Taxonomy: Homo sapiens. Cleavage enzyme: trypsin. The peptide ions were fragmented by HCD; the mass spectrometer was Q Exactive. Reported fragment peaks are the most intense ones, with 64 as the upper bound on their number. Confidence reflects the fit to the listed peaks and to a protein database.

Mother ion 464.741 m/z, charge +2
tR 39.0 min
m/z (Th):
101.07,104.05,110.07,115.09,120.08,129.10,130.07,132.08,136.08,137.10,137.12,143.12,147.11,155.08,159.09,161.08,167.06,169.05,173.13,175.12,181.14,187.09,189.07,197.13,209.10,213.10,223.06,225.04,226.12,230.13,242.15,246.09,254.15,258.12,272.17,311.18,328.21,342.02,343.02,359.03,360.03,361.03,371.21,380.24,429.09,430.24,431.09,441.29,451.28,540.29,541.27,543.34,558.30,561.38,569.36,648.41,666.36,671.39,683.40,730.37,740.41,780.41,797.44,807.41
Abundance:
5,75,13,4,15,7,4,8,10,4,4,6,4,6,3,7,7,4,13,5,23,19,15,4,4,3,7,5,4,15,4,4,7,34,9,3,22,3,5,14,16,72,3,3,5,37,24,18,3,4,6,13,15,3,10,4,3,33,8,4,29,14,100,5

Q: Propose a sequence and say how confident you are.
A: MGGNQLFR(+6) (prob. 90%)

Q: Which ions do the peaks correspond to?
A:
101.07  imm Q
104.05  imm M
120.08  imm F
161.08  a2
181.14  y1
189.07  b2
242.15  int. QL
246.09  b3
311.18  y2-17
328.21  y2
441.29  y3
569.36  y4
683.40  y5
740.41  y6
780.41  y7-17
797.44  y7